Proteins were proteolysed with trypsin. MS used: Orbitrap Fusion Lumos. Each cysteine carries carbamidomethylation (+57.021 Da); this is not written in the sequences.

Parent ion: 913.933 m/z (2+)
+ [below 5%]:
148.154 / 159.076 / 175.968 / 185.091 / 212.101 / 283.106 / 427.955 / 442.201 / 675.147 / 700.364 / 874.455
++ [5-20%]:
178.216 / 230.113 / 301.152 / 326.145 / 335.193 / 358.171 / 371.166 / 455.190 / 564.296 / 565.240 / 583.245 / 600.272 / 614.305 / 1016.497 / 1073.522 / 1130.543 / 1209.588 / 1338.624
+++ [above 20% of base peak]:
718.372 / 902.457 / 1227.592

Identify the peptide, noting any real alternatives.
SAAAGNQPGGNPSPGGATTSK
ID confidence: secure

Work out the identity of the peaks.
1227.592 y14+; 718.372 y8+; 902.457 y10+; 583.245 b7-NH3+; 600.272 b7+; 326.145 PGGN internal; 1130.543 y13+; 230.113 b3+; 301.152 b4+; 614.305 y14++; 358.171 b5+; 455.190 b6-NH3+; 564.296 y6+; 1338.624 y15-NH3+; 1073.522 y12+; 1209.588 y14-H2O+; 1016.497 y11+; 335.193 y3+; 371.166 AGNQ internal; 700.364 y8-H2O+; 212.101 b3-H2O+; 185.091 PS internal; 159.076 b2+

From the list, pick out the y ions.
y3, y6, y8, y10, y11, y12, y13 and y14.